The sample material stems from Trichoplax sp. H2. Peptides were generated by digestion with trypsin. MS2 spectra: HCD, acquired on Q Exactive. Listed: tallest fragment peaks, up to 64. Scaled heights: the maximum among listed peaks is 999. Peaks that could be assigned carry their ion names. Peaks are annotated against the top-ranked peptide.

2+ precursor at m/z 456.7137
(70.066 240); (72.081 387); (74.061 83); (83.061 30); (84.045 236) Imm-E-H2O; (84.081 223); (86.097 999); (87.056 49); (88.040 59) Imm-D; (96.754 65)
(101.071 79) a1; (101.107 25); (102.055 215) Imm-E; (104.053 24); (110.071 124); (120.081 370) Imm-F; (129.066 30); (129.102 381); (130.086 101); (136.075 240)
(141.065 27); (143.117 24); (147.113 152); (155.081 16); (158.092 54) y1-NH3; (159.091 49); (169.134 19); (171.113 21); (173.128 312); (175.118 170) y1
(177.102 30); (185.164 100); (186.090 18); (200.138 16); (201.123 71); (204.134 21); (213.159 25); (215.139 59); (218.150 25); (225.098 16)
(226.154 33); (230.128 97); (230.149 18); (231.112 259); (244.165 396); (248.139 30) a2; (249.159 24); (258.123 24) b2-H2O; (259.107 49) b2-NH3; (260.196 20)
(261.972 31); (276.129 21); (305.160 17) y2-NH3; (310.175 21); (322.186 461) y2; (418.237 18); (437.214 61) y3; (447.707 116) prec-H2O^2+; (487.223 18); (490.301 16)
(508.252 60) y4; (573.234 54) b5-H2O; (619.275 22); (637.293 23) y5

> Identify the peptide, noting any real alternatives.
{"QFEADFR": "near certain, 99%"}

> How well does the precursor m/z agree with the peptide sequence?
We calculate m/z 456.7141, so the error is -1.0 ppm.

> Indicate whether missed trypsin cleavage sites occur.
The peptide contains none.

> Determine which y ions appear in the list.
y1, y2, y3, y4 and y5.